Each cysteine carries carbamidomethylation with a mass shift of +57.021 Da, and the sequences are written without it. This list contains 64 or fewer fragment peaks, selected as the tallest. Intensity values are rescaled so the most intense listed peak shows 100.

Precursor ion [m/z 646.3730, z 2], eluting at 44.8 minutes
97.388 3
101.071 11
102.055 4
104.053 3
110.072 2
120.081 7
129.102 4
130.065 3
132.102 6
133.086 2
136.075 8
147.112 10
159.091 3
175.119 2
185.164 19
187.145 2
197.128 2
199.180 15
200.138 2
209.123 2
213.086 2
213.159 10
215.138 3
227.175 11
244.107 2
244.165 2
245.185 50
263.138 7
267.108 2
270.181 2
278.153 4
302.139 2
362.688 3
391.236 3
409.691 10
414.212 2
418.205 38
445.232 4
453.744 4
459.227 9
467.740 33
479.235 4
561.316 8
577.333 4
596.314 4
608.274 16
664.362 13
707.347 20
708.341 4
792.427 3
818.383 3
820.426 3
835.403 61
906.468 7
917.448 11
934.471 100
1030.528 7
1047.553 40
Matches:
1. NLNHEVQVILL	secure
Mods: none; Molecular formula: C58H98N16O17; Monoisotopic mass: 1290.7296 Da; Matched intensity: 75%; Bonds covered: 7 of 10; From protein: Eukaryotic initiation factor 4A (NEZAVI_LOCUS6332, A0A9P0H688); Position in protein: 218-228; Measured neutral mass: 1290.731 Da; Specificity: one end was not made by the enzyme; Order taken from the database: N1-H4
Fragment ions:
97.388 3 unassigned
101.071 11 Imm-Q
102.055 4 Imm-E
104.053 3 unassigned
110.072 2 Imm-H
120.081 7 unassigned
129.102 4 unassigned
130.065 3 unassigned
132.102 6 y1
133.086 2 unassigned
136.075 8 unassigned
147.112 10 unassigned
159.091 3 unassigned
175.119 2 unassigned
185.164 19 int VI-CO
187.145 2 unassigned
197.128 2 unassigned
199.180 15 unassigned
200.138 2 a2
209.123 2 unassigned
213.086 2 unassigned
213.159 10 int VI
215.138 3 unassigned
227.175 11 y2-H2O
244.107 2 unassigned
244.165 2 unassigned
245.185 50 y2
263.138 7 unassigned
267.108 2 int HE
270.181 2 unassigned
278.153 4 unassigned
302.139 2 unassigned
362.688 3 unassigned
391.236 3 unassigned
409.691 10 b7-NH3(2+)
414.212 2 unassigned
418.205 38 b7(2+)
445.232 4 unassigned
453.744 4 unassigned
459.227 9 b8-NH3(2+)
467.740 33 b8(2+)
479.235 4 b4
561.316 8 unassigned
577.333 4 unassigned
596.314 4 unassigned
608.274 16 b5
664.362 13 unassigned
707.347 20 b6
708.341 4 unassigned
792.427 3 unassigned
818.383 3 b7-NH3
820.426 3 unassigned
835.403 61 b7
906.468 7 unassigned
917.448 11 b8-NH3
934.471 100 b8
1030.528 7 b9-NH3
1047.553 40 b9

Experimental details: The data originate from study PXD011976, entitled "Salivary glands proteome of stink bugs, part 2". Derived from Nezara viridula. The proteins had been digested by trypsin. Measurements were performed with Q Exactive Plus as the instrument.